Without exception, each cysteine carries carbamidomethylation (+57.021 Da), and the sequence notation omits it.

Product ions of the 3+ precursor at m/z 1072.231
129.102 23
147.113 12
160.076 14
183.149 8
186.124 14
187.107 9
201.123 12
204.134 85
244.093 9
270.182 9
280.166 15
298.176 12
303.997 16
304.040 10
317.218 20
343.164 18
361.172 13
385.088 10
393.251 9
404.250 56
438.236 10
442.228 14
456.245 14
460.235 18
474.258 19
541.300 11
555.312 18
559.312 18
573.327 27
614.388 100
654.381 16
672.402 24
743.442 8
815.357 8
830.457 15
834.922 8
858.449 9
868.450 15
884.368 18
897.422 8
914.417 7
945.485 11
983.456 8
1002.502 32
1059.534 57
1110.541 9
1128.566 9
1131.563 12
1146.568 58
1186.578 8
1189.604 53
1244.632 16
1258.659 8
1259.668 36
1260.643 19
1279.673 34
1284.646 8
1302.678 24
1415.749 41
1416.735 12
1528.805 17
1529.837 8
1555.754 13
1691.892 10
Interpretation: ISSSVVVGEGTDIGGGASILGVLSGGN[Deamidated]SEPISIGK (0.99)
PTMs: deamidation on N27
Molecular formula: C137H232N36O52
Theoretical neutral mass: 3213.6616 Da
Backbone bonds with an ion: 21 of 34
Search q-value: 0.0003
Source protein: 2,3,4,5-tetrahydropyridine-2,6-dicarboxylate N-succinyltransferase (dapD, A0AAI8MPJ1)
Location: 273-307
Measured neutral mass: 3213.671 Da
Stretches of unproven order: I1-S2, S3-V5, G8-E9, G10-D12, G14-I19, G21-V22, P30-I31
Assignments: 129.102 y1-H2O; 147.113 y1; 186.124 y2-H2O; 187.107 y2-NH3; 201.123 b2; 204.134 y2; 244.093 internal GEG; 270.182 internal LGV; 280.166 internal PIS-H2O; 298.176 internal PIS; 317.218 y3; 343.164 internal VGEG; 361.172 internal SSSV; 404.250 y4; 456.245 b5-H2O; 474.258 b5; 555.312 b6-H2O; 573.327 b6; 614.388 y6; 654.381 b7-H2O; 672.402 b7; 743.442 y7; 830.457 y8; 858.449 b9; 945.485 y9; 1002.502 y10; 1059.534 y11; 1128.566 y12-H2O; 1131.563 b12; 1146.568 y12; 1244.632 b13; 1259.668 y13; 1415.749 y15; 1528.805 y16; 1555.754 b18-H2O

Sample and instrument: The sample material stems from Helicobacter cinaedi CCUG 18818 = ATCC BAA-847. The sample: strain: ATCC BAA-847. Proteolysis was carried out with trypsin. Data acquired on Q Exactive HF.